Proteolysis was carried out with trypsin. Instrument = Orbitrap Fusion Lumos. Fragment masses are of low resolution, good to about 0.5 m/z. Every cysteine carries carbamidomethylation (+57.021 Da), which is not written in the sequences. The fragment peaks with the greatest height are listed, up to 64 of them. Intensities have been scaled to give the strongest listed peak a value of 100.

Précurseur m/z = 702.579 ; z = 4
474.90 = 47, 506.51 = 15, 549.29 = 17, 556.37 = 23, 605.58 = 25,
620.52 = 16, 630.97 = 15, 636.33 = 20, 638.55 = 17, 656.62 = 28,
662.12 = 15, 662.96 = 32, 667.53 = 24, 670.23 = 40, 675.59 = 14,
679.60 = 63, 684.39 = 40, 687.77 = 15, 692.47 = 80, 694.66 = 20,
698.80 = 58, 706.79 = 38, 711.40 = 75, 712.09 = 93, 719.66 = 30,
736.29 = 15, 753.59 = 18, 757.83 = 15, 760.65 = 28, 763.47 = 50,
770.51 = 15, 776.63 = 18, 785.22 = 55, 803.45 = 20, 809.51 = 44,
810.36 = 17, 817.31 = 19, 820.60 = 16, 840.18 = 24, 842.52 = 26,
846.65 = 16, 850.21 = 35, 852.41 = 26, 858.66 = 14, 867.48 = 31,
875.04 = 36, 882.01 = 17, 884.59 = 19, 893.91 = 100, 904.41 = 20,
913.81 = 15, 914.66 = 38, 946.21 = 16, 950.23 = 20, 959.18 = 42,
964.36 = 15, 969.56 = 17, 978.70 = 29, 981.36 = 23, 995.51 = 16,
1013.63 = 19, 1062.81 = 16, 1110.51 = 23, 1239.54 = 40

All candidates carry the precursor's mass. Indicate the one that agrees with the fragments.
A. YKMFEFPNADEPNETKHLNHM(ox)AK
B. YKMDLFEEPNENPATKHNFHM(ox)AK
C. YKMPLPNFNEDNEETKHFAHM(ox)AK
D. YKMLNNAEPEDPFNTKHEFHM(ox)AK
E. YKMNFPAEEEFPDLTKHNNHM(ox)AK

(E)
Ion matches (b and y): 5 for A, 10 for B, 3 for C, 5 for D and 19 for E.

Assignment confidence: secure
Assignments: 867.48: y7; 995.51: y8; 605.58: y10(2+); 662.96: y11(2+); 711.40: y12(2+); 474.90: y12(3+); 785.22: y13(2+); 978.70: y16(2+); 1062.81: y18(2+); 684.39: b5; 852.41: b7; 981.36: b8; 1110.51: b9; 1239.54: b10; 620.52: b10(2+); 964.36: b8-NH3